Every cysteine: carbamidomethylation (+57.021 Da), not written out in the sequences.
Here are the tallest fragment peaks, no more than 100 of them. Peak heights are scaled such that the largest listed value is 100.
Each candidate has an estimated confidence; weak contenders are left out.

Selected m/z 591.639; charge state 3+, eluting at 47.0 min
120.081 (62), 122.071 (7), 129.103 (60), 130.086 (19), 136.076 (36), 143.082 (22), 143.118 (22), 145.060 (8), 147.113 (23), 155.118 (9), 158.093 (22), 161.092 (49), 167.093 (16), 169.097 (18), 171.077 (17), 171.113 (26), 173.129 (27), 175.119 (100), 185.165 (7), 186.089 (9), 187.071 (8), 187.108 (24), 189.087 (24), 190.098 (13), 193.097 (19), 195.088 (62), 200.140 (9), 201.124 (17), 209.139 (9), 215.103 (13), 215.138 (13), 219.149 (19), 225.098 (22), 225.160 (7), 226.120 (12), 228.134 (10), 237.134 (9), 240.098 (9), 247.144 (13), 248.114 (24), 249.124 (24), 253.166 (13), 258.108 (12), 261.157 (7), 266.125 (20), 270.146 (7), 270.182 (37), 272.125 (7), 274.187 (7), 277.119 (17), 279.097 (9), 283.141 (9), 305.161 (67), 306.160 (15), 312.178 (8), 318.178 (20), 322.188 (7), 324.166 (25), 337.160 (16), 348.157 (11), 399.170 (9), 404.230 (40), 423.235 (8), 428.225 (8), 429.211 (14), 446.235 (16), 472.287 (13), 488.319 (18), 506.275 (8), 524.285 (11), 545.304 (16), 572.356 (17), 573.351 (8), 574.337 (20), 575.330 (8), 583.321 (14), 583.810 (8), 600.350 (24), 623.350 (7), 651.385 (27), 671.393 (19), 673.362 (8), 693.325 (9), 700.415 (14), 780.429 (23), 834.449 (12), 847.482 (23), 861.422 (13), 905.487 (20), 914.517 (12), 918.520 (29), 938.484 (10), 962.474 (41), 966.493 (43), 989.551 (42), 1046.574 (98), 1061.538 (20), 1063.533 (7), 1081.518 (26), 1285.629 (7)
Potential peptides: {"TSSIVSHVTGMQVQGNK": 0.99}
Modified residues: none
Chemical formula: C73H125N23O26S
Calculated monoisotopic mass: 1771.8887 Da
Precursor neutral mass: 1771.895 Da
Identified fragments:
129.103: y1-H2O
130.086: y1-NH3
147.113: y1
161.092: a2
171.077: b2-H2O
189.087: b2
258.108: b3-H2O
261.157: y2
318.178: y3
428.225: y4-H2O
429.211: y4-NH3
446.235: y4
545.304: y5
673.362: y6
861.422: y8
962.474: y9
1061.538: y10
1285.629: y12

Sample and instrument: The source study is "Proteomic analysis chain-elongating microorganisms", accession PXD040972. Conditions of this sample: organism: Clostridium kluyveri-dominated enrichment culture; material: cell pellet; medium: mineral medium. Protease: trypsin. Spectra were recorded on Q Exactive using HCD fragmentation.